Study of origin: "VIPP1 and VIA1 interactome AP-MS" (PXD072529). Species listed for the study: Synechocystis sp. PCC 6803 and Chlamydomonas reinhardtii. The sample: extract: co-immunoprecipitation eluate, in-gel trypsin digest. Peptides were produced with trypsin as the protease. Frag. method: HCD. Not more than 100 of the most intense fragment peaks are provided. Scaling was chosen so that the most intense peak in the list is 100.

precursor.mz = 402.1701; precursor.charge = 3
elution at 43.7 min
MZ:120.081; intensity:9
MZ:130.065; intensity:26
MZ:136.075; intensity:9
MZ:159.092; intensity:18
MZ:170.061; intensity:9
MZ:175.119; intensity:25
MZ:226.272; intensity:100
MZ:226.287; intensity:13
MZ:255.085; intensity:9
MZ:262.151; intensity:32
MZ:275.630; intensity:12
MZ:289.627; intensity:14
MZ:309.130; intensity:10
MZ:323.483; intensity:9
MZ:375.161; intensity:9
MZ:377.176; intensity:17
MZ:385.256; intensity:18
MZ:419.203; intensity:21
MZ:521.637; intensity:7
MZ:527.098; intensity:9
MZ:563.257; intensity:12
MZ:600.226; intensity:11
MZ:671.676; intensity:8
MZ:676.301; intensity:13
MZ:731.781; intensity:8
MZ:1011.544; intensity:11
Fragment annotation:
175.119  y1
262.151  y2
377.176  y3
563.257  y4
309.130  b3
159.092  imm. W
Best match: GNHWM(ox)WDSR (prob. 0.99)
PTMs: oxidation on M5
Elemental formula: C52H69N17O15S
Precursor error: +0.4 ppm
Backbone bonds with an ion: 5 of 8
Protein: 1,4-alpha-glucan branching enzyme (CHLRE_10g444700v5, A0A2K3DAR1)
Residues: 443-451
Taxon: Chlamydomonas reinhardtii
Measured neutral mass: 1203.488 Da